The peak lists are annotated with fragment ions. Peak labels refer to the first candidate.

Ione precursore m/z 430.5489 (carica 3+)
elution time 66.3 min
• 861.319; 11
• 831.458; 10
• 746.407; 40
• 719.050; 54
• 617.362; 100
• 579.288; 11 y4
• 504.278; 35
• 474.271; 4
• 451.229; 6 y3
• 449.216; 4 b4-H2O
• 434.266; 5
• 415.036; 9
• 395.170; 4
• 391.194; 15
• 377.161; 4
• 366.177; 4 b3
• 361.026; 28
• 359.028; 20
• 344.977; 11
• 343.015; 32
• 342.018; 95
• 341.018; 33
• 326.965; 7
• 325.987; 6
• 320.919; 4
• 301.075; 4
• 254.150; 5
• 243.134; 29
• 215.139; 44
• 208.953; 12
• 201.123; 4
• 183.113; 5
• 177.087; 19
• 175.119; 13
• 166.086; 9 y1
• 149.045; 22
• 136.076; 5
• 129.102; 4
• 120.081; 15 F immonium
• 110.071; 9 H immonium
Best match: EHVTMLQERF
ID confidence: 90%
PTMs: none
Calculated monoisotopic mass: 1288.6234 Da
Share of listed intensity explained: 8%
From protein: Spectrin beta chain, non-erythrocytic 1 (SPTBN1, Q01082)
Organism: Homo sapiens
Stretches of unproven order: E1-V3, T4-L6, E8-R9

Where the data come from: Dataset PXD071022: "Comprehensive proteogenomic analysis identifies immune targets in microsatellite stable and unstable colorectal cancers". Source organism: Homo sapiens. Conditions of this sample: material: primary tumor tissue (colon); clinical group: colorectal adenocarcinoma; extract: HLA class I peptides (W6/32 immunoprecipitation). Enzyme: none (no digestion step). Mass spectrometer: Orbitrap Ascend.